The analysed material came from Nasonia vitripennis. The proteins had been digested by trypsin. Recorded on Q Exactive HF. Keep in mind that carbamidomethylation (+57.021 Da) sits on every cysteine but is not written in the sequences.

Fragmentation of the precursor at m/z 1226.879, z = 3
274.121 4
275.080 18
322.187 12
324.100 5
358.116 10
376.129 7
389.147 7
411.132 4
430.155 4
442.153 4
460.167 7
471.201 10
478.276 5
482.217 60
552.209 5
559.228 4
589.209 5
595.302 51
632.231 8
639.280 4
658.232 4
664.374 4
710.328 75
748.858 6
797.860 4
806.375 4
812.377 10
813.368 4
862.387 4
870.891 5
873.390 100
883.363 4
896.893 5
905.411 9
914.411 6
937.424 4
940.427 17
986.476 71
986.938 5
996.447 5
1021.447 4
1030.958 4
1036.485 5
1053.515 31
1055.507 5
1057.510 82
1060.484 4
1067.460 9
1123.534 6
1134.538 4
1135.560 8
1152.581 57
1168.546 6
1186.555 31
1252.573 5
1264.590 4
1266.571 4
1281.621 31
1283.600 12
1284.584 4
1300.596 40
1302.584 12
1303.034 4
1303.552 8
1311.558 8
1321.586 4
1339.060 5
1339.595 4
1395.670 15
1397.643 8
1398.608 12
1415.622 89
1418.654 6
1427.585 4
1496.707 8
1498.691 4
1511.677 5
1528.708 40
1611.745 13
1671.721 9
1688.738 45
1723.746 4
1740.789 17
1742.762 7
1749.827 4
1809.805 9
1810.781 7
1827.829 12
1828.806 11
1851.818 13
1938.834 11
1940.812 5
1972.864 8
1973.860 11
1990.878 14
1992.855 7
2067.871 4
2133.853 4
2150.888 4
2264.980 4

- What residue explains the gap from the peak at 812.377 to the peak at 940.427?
  The difference is 128.050, which corresponds to glutamine (Q), residue mass 128.059.

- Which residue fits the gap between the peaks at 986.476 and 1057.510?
  Difference 71.034, in line with alanine (A) (residue mass 71.037).

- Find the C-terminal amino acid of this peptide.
  Arginine, written R.

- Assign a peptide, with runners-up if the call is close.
  NCTLSVHQLVENTDESYCIDNEALYDICFR, secure, 99%

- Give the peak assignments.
  int CI = 274.12, b2 = 275.08, y2 = 322.19, int YC = 324.10, b3-H2O = 358.12, b3 = 376.13, int CID = 389.15, int SYC = 411.13, int DNEA = 430.16, int ENTD = 460.17, b4-H2O = 471.20, int VHQL = 478.28, y3 = 482.22, int YCID = 552.21, y4 = 595.30, y5 = 710.33, b13 2+ = 748.86, b14-NH3 2+ = 797.86, b14 2+ = 806.38, b7 = 812.38, b15-NH3 2+ = 862.39, b15 2+ = 870.89, y6 = 873.39, b16-H2O 2+ = 905.41, b16 2+ = 914.41, b8 = 940.43, y7 = 986.48, b17-H2O 2+ = 986.94, b9-NH3 = 1036.49, b9 = 1053.52, y8 = 1057.51, b10-NH3 = 1135.56, b10 = 1152.58, y9-H2O = 1168.55, y9 = 1186.56, b11-NH3 = 1264.59, b11 = 1281.62, y10 = 1300.60, b22-NH3 2+ = 1303.03, b22 2+ = 1311.56, b12 = 1395.67, y11-NH3 = 1398.61, y11 = 1415.62, b13 = 1496.71, y12-NH3 = 1511.68, y12 = 1528.71, b14 = 1611.75, y13-NH3 = 1671.72, y13 = 1688.74, b15-NH3 = 1723.75, b15 = 1740.79, b16-H2O = 1809.81, b16-NH3 = 1810.78, b16 = 1827.83, y14 = 1851.82, y15 = 1938.83, b17-H2O = 1972.86, b17-NH3 = 1973.86, b17 = 1990.88, y16 = 2067.87, b18 = 2150.89

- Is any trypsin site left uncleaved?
  None.

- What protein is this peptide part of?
  Tubulin beta chain (100114292, A0A7M7G7H9), residues 184 to 213.

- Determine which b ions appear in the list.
  b2, b3, b7, b8, b9, b10, b11, b12, b13, b14, b15, b16, b17, b18 and b22.